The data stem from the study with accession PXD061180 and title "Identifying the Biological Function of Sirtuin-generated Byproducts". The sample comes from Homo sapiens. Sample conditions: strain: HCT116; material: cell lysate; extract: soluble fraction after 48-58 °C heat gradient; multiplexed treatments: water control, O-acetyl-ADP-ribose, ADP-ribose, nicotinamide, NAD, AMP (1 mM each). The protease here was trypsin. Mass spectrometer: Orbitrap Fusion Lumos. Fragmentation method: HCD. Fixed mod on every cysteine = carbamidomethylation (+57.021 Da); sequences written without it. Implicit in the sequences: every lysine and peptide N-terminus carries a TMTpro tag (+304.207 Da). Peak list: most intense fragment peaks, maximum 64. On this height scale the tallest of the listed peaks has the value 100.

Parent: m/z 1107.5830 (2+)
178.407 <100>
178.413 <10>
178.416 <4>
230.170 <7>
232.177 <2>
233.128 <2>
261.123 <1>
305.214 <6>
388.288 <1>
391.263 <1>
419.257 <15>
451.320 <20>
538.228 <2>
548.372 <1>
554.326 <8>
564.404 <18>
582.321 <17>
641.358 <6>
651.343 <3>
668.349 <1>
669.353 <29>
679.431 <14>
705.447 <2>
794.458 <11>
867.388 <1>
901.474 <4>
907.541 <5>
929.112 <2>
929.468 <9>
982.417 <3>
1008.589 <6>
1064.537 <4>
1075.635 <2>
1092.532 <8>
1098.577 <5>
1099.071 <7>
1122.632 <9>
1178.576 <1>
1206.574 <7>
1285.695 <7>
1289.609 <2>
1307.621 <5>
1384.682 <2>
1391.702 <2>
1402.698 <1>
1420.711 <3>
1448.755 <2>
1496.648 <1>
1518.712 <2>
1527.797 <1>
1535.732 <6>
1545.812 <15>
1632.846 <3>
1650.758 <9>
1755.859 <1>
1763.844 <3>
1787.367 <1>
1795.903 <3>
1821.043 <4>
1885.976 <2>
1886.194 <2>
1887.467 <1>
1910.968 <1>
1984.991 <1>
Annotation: 451.320 -> y1, 564.404 -> y2, 679.431 -> y3, 794.458 -> y4, 907.541 -> y5, 1008.589 -> y6, 1122.632 -> y7, 1285.695 -> y8, 1448.755 -> y9, 1545.812 -> y10, 1632.846 -> y11, 1795.903 -> y12, 419.257 -> b1, 582.321 -> b2, 669.353 -> b3, 929.468 -> b5, 1092.532 -> b6, 1206.574 -> b7, 1307.621 -> b8, 1420.711 -> b9, 1535.732 -> b10, 1650.758 -> b11, 1763.844 -> b12, 1527.797 -> y10-H2O, 651.343 -> b3-H2O, 1289.609 -> b8-H2O, 1402.698 -> b9-H2O, 1518.712 -> b10-NH3, 391.263 -> a1, 554.326 -> a2, 641.358 -> a3, 901.474 -> a5, 1064.537 -> a6, 1178.576 -> a7, 1098.577 -> prec-H2O++, 1099.071 -> prec-NH3++, 233.128 -> int(PY-CO), 261.123 -> int(PY), 538.228 -> int(PYYN), 305.214 -> intact tag
Assignment: NYSPYYNTIDDLK
Reliability: confident, 99%
Modifications: only the fixed ones
Monoisotopic mass: 2213.1501 Da
Precursor mass error: +0.6 ppm
From protein: Keratin, type I cytoskeletal 9 (KRT9, P35527)
Protein positions: 200-212